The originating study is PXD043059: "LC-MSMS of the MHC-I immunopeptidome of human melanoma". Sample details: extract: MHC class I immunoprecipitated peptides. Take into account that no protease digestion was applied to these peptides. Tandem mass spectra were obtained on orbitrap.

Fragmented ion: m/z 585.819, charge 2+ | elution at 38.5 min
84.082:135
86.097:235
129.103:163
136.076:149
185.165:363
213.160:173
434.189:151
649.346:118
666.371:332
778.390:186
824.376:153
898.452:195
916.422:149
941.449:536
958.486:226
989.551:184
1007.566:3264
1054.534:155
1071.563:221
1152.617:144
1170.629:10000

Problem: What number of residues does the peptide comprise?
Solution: 9 residues.

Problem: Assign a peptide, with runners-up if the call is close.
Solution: VLYETRARY (firm)

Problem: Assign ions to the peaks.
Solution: immonium L/I (86.097), immonium Y (136.076), a2 (185.165), b2 (213.160), y5-NH3 (649.346), y5 (666.371), y6-NH3 (778.390), y7-NH3 (941.449), y7 (958.486), b8 (989.551), y8-NH3 (1054.534), y8 (1071.563), p (1170.629)

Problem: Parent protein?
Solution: Polyphosphoinositide phosphatase (FIG4, Q92562), residues 16 to 24.

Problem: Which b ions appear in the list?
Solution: b2 and b8.

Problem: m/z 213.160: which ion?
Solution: m/z 213.160 corresponds to b2, i.e. the first 2 residues (VL), charge 1+.